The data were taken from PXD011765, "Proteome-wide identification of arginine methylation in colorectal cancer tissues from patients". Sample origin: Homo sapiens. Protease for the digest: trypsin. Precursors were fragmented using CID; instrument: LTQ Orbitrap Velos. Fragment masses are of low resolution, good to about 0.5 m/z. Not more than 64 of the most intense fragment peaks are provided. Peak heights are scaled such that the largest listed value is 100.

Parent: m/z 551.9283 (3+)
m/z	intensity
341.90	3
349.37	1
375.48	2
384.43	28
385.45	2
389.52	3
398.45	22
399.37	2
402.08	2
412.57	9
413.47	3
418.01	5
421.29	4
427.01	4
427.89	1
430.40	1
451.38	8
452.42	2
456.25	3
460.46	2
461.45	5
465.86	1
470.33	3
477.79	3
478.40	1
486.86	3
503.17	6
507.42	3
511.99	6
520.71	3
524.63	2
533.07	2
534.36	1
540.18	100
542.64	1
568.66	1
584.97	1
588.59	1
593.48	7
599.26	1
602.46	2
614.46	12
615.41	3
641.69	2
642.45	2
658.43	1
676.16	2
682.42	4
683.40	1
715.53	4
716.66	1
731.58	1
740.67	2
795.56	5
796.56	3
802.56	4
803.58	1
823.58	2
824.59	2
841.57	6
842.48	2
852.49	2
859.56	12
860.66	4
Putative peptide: SM[Oxidation]R[Methyl]GGYIGSTYFER
Conf.: 0.99
Molecular formula: C72H108N20O23S
Theoretical neutral mass: 1652.7617 Da
Precursor mass error: +0.8 ppm
Matched intensity: 32%
Bonds covered: 7 of 13
Protein: NEDD8-conjugating enzyme Ubc12 (UBE2M, P61081)
Position in protein: 167-180
Organism: Homo sapiens
Order taken from the database: S1-Y6, F12-E13
Assignments: 398.45: b7++; 427.01: b8++; 451.38: y3+; 452.42: y3+ isotope; 470.33: b9++; 486.86: y8++; 614.46: y4+; 615.41: y4+ isotope; 682.42: b6+; 683.40: b6+ isotope; 715.53: y5+; 716.66: y5+ isotope; 740.67: b13++; 795.56: b7+; 796.56: b7+ isotope; 802.56: y6+; 803.58: y6+ isotope; 841.57: y7-H2O+; 842.48: y7-H2O+ isotope; 852.49: b8+; 859.56: y7+; 860.66: y7+ isotope